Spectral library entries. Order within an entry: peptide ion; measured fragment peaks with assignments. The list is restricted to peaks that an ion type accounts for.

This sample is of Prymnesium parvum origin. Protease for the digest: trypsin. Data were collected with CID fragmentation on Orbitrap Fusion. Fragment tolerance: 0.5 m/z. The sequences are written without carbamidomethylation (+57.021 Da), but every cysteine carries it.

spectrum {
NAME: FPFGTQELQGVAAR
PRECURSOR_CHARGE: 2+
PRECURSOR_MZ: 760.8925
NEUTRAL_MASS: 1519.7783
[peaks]
246.2|0.070 y(2)
317.2|0.168 y(3)
374.2|0.062 b(3)-H2O
392.3|0.103 b(3)
416.2|0.043 y(4)
421.4|0.038 a(4)
449.2|0.054 b(4)
473.3|0.334 y(5)
550.3|0.089 b(5)
601.3|0.230 y(6)
660.4|0.051 b(6)-H2O
678.2|0.081 b(6)
687.4|0.414 y(13) 2+
714.6|0.182 y(7)
751.8|1.000 parent-H2O 2+
807.4|0.058 b(7)
843.5|0.396 y(8)
902.4|0.039 b(8)-H2O
920.5|0.046 b(8)
1030.6|0.063 b(9)-H2O
1048.5|0.123 b(9)
1072.6|0.158 y(10)
1111.6|0.054 y(11)-H2O
1129.8|0.486 y(11)
1204.7|0.113 b(11)
1276.7|0.228 y(12)
1328.9|0.060 b(13)-H2O
1346.6|0.039 b(13)
}
Estimated confidence: 0.99

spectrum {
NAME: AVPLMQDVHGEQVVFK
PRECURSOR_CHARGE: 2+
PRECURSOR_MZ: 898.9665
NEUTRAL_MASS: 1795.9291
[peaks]
294.1|0.090 y(2)
643.3|0.036 y(11) 2+
702.8|0.091 b(13) 2+
749.4|0.039 y(6)
756.4|0.083 y(13)-H2O 2+
806.4|0.141 y(7)
807.6|0.036 y(7) isotope
814.0|1.000 y(14) 2+
863.6|0.132 y(15) 2+
890.0|0.114 parent-H2O 2+
943.6|0.195 y(8)
991.5|0.096 b(9)
1157.6|0.099 y(10)
1285.6|0.079 y(11)
1503.8|0.099 b(14)
1504.7|0.073 b(14) isotope
}
Estimated confidence: 0.99

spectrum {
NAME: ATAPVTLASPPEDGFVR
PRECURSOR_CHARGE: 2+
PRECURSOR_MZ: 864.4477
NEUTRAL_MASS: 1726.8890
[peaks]
440.3|0.058 b(5)
478.3|0.054 y(4)
636.4|0.185 b(7)-H2O
654.4|0.068 b(7)
655.2|0.024 b(7) isotope
707.5|0.208 b(8)-H2O
725.3|0.073 b(8)
742.8|0.159 y(14) 2+
794.5|0.268 b(9)-H2O
795.5|0.087 b(9)-H2O isotope
812.5|0.324 b(9)
813.3|0.034 b(9) isotope
819.3|0.037 y(7)
855.4|0.137 parent-H2O 2+
916.5|1.000 y(8)
917.5|0.362 y(8) isotope
1003.5|0.479 y(9)
1056.5|0.024 y(10)-H2O
1074.6|0.328 y(10)
1187.7|0.061 y(11)
1188.5|0.028 y(11) isotope
1288.7|0.068 y(12)
}
Estimated confidence: 0.99

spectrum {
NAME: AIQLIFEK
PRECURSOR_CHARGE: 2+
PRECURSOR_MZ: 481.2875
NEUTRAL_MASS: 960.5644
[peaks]
147.2|0.053 y(1)
157.2|0.321 a(2)
185.2|0.745 b(2)
276.1|0.057 y(2)
313.2|0.375 b(3)
389.2|0.341 y(6) 2+
405.2|0.042 y(3)-H2O
423.2|0.351 y(3)
424.2|0.073 y(3) isotope
426.3|0.229 b(4)
472.3|0.234 parent-H2O 2+
536.3|0.208 y(4)
537.3|0.063 y(4) isotope
539.4|0.288 b(5)
540.3|0.062 b(5) isotope
649.4|0.442 y(5)
650.4|0.215 y(5) isotope
686.4|0.073 b(6)
760.5|0.053 y(6)-NH3
777.5|1.000 y(6)
778.5|0.472 y(6) isotope
815.4|0.151 b(7)
816.6|0.040 b(7) isotope
}
Estimated confidence: 0.99